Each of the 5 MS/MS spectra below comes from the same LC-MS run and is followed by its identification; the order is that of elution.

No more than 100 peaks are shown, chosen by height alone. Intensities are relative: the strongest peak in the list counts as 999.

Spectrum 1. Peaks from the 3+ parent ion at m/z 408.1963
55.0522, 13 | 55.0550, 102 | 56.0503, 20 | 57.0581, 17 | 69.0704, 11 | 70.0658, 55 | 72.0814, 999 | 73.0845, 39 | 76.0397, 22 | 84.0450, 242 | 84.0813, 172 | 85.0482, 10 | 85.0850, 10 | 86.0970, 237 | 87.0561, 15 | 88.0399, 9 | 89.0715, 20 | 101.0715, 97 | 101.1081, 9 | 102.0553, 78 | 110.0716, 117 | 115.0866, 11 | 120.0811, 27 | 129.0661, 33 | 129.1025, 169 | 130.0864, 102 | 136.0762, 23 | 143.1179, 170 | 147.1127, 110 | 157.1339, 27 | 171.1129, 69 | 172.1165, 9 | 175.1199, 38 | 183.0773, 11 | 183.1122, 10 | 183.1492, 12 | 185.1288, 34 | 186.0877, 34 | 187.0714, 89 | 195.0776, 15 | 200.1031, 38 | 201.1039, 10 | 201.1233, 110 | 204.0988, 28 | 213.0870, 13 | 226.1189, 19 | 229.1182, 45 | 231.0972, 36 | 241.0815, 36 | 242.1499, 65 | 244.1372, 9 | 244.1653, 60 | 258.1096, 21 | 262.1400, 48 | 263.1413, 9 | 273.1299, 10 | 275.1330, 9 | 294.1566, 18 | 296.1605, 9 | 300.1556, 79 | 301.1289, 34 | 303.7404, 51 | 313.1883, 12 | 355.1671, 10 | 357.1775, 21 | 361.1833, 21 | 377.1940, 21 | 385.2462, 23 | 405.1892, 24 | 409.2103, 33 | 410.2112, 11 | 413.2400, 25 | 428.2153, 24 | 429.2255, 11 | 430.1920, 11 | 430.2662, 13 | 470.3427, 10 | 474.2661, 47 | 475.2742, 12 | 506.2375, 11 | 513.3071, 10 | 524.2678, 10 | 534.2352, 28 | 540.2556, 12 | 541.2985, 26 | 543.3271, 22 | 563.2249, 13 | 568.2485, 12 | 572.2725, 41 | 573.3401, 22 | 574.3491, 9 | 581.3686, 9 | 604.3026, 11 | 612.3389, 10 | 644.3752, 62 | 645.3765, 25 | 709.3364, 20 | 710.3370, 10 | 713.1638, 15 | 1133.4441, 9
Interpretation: VEEGVHYFDK
Est. probability: 98%
Modifications: none; Monoisotopic mass: 1221.5666 Da; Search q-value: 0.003
Labelled peaks:
147.1127	y1
262.1400	y2
572.2725	y4
709.3364	y5
355.1671	y5^2
229.1182	b2
129.1025	y1-18
130.0864	y1-17
201.1233	a2
294.1566	int. GVH
563.2249	int. HYFD
72.0814	V immonium
84.0450	E-18 immonium
84.0813	K-17 immonium
88.0399	D immonium
101.1081	K immonium
102.0553	E immonium
110.0716	H immonium
120.0811	F immonium
136.0762	Y immonium
73.0845	V immonium 13C
85.0482	E-18 immonium 13C
85.0850	K-17 immonium 13C
263.1413	y2 13C
710.3370	y5 13C

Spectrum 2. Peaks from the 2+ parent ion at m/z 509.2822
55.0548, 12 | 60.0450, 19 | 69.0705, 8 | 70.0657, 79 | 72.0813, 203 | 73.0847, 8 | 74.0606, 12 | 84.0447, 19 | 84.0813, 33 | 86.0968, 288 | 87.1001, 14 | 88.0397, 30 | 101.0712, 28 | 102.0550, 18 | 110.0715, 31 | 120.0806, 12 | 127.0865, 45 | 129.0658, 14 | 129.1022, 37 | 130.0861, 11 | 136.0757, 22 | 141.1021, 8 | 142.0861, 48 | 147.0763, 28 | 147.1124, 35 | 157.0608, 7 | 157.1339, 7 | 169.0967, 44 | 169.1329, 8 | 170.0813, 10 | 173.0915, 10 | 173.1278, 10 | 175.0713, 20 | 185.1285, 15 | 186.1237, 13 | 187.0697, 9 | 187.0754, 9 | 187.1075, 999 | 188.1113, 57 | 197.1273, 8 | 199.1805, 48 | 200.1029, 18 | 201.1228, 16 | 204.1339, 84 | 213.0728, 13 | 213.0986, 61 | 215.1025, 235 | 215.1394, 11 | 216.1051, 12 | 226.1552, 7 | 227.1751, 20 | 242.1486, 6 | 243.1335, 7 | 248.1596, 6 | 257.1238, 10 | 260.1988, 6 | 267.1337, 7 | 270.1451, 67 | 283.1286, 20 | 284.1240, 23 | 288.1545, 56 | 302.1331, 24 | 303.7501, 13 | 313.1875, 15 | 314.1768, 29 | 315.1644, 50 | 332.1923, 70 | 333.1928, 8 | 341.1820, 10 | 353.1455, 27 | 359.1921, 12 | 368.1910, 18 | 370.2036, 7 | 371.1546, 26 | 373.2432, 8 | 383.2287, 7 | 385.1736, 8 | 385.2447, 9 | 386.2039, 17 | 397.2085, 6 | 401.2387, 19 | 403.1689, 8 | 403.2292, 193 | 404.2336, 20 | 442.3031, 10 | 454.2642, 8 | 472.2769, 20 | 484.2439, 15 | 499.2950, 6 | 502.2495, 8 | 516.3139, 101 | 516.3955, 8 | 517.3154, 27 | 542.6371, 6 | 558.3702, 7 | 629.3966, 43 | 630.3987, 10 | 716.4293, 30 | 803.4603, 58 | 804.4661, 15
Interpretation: DVSSLIAQGK
Est. probability: 99%
Modifications: none; Monoisotopic mass: 1016.5502 Da; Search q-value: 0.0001
Labelled peaks:
147.1124	y1
204.1339	y2
332.1923	y3
403.2292	y4
516.3139	y5
629.3966	y6
716.4293	y7
803.4603	y8
215.1025	b2
302.1331	b3
502.2495	b5
129.1022	y1-18
130.0861	y1-17
186.1237	y2-18
315.1644	y3-17
386.2039	y4-17
284.1240	b3-18
371.1546	b4-18
484.2439	b5-18
88.0397	a1
187.1075	a2
147.0763	int. SS-28
157.0608	int. SS-18
157.1339	int. IA-28
173.1278	int. SL-28
175.0713	int. SS
185.1285	int. IA
199.1805	int. LI-28
200.1029	int. AQ
201.1228	int. SL
227.1751	int. LI
257.1238	int. AQG
270.1451	int. SSL-18
288.1545	int. SSL
313.1875	int. IAQ
385.2447	int. SLIA
401.2387	int. SSLI
60.0450	S immonium
72.0813	V immonium
84.0447	Q-17 immonium
84.0813	K-17 immonium
86.0968	L/I immonium
101.0712	Q immonium
73.0847	V immonium 13C
87.1001	L/I immonium 13C
188.1113	a2 13C
216.1051	b2 13C
333.1928	y3 13C
404.2336	y4 13C
517.3154	y5 13C
630.3987	y6 13C
804.4661	y8 13C

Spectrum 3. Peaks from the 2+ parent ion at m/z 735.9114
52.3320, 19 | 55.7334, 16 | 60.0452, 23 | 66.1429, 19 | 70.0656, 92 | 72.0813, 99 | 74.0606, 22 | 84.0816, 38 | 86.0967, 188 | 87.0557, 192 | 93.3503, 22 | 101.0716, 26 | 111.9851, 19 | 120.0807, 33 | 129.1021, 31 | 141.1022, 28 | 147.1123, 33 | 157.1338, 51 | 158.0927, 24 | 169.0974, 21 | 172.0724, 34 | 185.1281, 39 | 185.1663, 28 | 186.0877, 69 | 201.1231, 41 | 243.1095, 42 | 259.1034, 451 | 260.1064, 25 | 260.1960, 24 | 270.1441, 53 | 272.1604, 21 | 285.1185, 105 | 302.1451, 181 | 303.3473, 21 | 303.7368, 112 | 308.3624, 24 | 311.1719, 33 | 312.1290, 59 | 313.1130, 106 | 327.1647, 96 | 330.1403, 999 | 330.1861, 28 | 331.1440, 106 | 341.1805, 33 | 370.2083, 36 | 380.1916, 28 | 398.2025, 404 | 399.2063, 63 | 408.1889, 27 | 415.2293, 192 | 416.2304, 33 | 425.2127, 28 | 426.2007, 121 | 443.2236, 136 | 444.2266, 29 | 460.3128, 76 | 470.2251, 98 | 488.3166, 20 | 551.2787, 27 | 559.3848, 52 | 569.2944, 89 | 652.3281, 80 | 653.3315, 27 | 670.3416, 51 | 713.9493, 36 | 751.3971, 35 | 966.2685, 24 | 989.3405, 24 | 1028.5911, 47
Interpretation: SGNAIPATAEVTVLK
Est. probability: 99%
Modifications: none; Monoisotopic mass: 1469.8090 Da; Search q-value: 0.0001
Labelled peaks:
147.1123	y1
260.1960	y2
460.3128	y4
559.3848	y5
1028.5911	y10
259.1034	b3
330.1403	b4
443.2236	b5
129.1021	y1-18
312.1290	b4-18
313.1130	b4-17
425.2127	b5-18
426.2007	b5-17
60.0452	a1
302.1451	a4
415.2293	a5
141.1022	int. PA-28
157.1338	int. AI-28
158.0927	int. NA-28
169.0974	int. PA
172.0724	int. GN
185.1281	int. AI
186.0877	int. NA
201.1231	int. VT
243.1095	int. GNA
270.1441	int. PAT
341.1805	int. PATA
470.2251	int. PATAE
569.2944	int. PATAEV
70.0656	P immonium
72.0813	V immonium
74.0606	T immonium
84.0816	K-17 immonium
86.0967	L/I immonium
87.0557	N immonium
260.1064	b3 13C
331.1440	b4 13C
416.2304	a5 13C
444.2266	b5 13C

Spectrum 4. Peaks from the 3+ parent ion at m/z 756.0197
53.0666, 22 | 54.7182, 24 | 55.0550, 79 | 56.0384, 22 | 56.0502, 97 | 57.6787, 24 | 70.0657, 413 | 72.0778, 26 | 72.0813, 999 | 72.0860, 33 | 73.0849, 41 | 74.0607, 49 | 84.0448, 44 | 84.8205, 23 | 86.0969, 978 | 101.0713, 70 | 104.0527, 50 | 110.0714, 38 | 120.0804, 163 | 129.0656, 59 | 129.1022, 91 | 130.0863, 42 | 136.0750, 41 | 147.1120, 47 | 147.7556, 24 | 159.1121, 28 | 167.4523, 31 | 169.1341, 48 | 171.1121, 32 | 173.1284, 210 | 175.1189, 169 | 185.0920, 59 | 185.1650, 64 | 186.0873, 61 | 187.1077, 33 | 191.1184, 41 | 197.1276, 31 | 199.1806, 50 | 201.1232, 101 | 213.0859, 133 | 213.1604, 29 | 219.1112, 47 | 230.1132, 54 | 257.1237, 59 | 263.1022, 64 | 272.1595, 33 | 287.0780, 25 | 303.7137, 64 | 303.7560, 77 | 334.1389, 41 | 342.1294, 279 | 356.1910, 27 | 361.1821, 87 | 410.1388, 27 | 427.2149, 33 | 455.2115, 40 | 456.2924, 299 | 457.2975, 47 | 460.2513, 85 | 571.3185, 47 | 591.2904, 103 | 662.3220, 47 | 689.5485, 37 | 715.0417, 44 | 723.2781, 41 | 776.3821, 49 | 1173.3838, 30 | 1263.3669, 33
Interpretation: AFM(ox)DAGNLVPDEITNAMVADR
Est. probability: 90%
Modifications: oxidation on M3; Monoisotopic mass: 2265.0406 Da; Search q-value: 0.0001
Labelled peaks:
175.1189	y1
361.1821	y3
460.2513	y4
591.2904	y5
662.3220	y6
776.3821	y7
219.1112	b2
723.2781	b7
191.1184	a2
101.0713	int. AG-28
129.0656	int. AG
169.1341	int. VP-28
171.1121	int. VA
185.0920	int. PD-28
185.1650	int. LV-28
186.0873	int. NA
197.1276	int. VP
213.0859	int. PD
213.1604	int. LV
342.1294	int. PDE
356.1910	int. AGNL
410.1388	int. FM(ox)D
455.2115	int. PDEI
70.0657	P immonium
72.0813	V immonium
74.0607	T immonium
84.0448	E-18 immonium
86.0969	L/I immonium
104.0527	M immonium
120.0804	F immonium
73.0849	V immonium 13C

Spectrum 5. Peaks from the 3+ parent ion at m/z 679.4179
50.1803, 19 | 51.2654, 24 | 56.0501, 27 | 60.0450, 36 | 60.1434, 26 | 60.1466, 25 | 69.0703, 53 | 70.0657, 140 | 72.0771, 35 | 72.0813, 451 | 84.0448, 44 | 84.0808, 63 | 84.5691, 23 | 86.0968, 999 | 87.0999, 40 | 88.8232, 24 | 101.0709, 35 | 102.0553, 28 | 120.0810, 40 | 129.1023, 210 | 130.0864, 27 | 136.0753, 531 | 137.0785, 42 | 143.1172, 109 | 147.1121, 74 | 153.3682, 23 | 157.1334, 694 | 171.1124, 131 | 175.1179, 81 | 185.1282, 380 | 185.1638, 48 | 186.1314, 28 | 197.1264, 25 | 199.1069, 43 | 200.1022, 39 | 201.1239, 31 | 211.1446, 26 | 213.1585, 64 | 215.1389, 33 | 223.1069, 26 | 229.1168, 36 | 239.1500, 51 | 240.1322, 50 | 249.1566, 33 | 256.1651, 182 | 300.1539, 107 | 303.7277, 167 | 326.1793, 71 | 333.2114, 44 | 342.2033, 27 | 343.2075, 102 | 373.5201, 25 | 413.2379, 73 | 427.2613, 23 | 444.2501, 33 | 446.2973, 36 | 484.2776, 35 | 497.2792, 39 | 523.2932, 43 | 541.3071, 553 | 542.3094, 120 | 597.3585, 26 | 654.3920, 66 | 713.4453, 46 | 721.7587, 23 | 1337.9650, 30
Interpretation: AIAVELLAQKPLETILSVK
Est. probability: 90%
Modifications: none; Monoisotopic mass: 2035.2293 Da; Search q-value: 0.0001
Labelled peaks:
147.1121	y1
333.2114	y3
446.2973	y4
185.1282	b2
256.1651	b3
484.2776	b5
597.3585	b6
129.1023	y1-18
130.0864	y1-17
215.1389	y4-17^2
157.1334	a2
143.1172	int. AV-28
171.1124	int. AV
200.1022	int. AQ
201.1239	int. LS
211.1446	int. PL
229.1168	int. VE
300.1539	int. AVE
342.2033	int. VEL
413.2379	int. IAVE
60.0450	S immonium
70.0657	P immonium
72.0813	V immonium
84.0448	E-18 immonium
84.0808	K-17 immonium
86.0968	L/I immonium
101.0709	Q immonium
102.0553	E immonium
87.0999	L/I immonium 13C
186.1314	b2 13C

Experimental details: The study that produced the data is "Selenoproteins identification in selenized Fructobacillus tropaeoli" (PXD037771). The origin of the sample is Fructobacillus tropaeoli. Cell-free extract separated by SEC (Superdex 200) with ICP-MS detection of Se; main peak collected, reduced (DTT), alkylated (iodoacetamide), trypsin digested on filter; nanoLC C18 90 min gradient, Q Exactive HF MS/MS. Experimental condition: strain: CRL 2034; material: cell-free extract; medium: MRSf; time: 24 h growth; extract: size-exclusion chromatography selenium peak fraction, trypsin digest. The proteins underwent trypsin digestion. Peptides were fragmented with HCD and the spectra were recorded on Q Exactive HF.